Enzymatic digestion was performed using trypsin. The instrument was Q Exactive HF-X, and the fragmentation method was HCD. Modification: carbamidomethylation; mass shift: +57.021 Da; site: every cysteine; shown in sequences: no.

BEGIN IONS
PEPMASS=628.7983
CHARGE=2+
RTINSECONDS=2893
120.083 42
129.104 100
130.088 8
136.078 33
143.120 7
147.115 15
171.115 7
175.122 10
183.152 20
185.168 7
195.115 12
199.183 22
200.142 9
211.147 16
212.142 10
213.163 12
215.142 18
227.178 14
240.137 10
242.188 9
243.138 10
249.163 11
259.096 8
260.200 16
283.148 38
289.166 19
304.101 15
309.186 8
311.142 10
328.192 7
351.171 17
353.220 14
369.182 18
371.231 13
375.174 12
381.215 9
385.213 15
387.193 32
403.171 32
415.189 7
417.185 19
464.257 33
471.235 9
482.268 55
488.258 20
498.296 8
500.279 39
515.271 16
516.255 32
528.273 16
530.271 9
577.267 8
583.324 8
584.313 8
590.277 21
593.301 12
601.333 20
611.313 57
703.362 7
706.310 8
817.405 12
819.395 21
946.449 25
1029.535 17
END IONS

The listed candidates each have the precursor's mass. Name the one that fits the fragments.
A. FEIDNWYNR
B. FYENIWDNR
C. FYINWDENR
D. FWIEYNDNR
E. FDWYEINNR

Candidate B: FYENIWDNR. The matched b and y ions number 2 for A, 7 for B, 5 for C, 2 for D and 2 for E.

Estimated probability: 99%
What each peak is:
120.083	imm(F)
136.078	imm(Y)
175.122	y1
283.148	a2
289.166	y2
311.142	b2
590.277	y4
703.362	y5
817.405	y6
946.449	y7
Probable second peptide in the scan: IIPIIEGEESR (2+), giving b2 227.178, y5 577.267, y6 706.310, y7 819.395, y9 1029.535